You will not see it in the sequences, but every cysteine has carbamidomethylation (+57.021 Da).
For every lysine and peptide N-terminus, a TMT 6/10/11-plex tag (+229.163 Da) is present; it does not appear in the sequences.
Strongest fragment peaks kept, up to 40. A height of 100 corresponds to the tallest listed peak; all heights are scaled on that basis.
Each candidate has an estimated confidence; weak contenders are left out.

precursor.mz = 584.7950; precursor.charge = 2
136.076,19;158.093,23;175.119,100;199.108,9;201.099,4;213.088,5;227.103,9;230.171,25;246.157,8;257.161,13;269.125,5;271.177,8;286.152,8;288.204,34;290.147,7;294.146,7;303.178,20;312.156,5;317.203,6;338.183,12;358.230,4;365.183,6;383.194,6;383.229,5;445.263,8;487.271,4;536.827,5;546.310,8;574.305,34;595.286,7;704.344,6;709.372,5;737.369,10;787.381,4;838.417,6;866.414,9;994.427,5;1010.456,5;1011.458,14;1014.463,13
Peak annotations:
y1 +R	175.119
y2 +Q	303.178
y4 +YE	595.286
b1 +S	317.203
b2 +Q	445.263
b3 +E	574.305
b4 +Y	737.369
b5 +E	866.414
y1-17	158.093
y2-17	286.152
a3	546.310
a4	709.372
a5	838.417
imm. Y	136.076
intact tag	230.171
Best match: SQEYEQR, 99%
Modified residues: only the fixed ones
Elemental formula: C46[13C]4H78N13[15N]O18
Mass error: +2.7 ppm
Explained intensity: 58%
Protein match: Cytoskeleton-associated protein 4 (Ckap4, Q8BMK4)
Location: 421-427
Organism: Mus musculus
Order not fixed by the main ion series: none

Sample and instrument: Organism of origin: Mus musculus. Digestion of the proteins employed trypsin. Instrument: Orbitrap Fusion Lumos.